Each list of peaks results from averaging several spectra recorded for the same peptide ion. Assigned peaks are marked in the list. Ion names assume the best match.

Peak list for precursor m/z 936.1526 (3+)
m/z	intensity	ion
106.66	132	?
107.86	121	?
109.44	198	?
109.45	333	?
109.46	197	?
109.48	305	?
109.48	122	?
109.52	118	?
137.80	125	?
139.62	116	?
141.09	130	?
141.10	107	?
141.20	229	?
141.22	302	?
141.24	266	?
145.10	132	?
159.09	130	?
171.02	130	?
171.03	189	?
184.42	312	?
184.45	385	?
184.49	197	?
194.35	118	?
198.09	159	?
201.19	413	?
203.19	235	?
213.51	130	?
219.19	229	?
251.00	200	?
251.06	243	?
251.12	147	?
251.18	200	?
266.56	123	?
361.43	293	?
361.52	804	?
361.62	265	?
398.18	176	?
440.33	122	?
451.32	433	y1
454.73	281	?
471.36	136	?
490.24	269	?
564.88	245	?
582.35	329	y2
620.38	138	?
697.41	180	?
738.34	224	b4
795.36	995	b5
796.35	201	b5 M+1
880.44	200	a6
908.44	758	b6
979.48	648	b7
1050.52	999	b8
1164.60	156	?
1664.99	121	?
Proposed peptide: (itraq8)-SGC(cam)EGIAAINTIMSVMGIDMK(itraq8)
Confidence: 90%
Alternative assignments: none found
Modifications: an iTRAQ 8-plex tag on the N-terminus, carbamidomethylation on C3 and an iTRAQ 8-plex tag on K21; Chemical formula: C104[13C]14H204N30[15N]2O37S4; Calculated monoisotopic mass: 2805.4358 Da; Intensity explained: 33%; From protein: Dihydropyrimidine dehydrogenase (NADP(+)), chloroplastic (PYD1, Q9LVI9); Residues: 247-267; Protein's organism: Arabidopsis thaliana; Stretches of unproven order: S1-E4, I9-D19

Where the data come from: Sample origin: Arabidopsis thaliana. The experiment used HCD for fragmentation.